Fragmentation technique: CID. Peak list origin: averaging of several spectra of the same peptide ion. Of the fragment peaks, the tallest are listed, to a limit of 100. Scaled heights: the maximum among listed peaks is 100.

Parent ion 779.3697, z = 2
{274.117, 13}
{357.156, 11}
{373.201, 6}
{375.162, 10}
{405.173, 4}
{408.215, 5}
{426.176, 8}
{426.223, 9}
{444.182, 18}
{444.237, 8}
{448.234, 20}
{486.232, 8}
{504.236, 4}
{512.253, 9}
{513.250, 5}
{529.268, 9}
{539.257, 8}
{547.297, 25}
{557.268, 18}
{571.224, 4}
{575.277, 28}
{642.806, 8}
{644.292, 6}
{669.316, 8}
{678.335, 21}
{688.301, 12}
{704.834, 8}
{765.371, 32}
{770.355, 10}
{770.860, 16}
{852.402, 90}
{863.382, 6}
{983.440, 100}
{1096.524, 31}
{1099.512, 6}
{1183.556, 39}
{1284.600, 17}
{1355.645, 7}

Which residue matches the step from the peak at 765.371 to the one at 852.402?
With a residue mass of 87.032, serine (S) matches the gap of 87.031.

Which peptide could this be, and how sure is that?
MAATSLMSSMVDSVK
Confidence: almost certain

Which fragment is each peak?
448.234: y4+ | 547.297: y5+ | 678.335: y6+ | 765.371: y7+ | 852.402: y8+ | 983.440: y9+ | 1096.524: y10+ | 1183.556: y11+ | 1284.600: y12+ | 642.806: y12++ | 1355.645: y13+ | 274.117: b3+ | 375.162: b4+ | 575.277: b6+ | 669.316: y13-H2O++ | 704.834: y14-H2O++ | 357.156: b4-H2O+ | 444.182: b5-H2O+ | 557.268: b6-H2O+ | 688.301: b7-H2O+ | 770.355: prec-H2O++ | 373.201: int(ATSL) | 405.173: int(SSMV) | 770.860: prec-H2O++ isotope

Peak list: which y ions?
y4, y5, y6, y7, y8, y9, y10, y11, y12 and y13.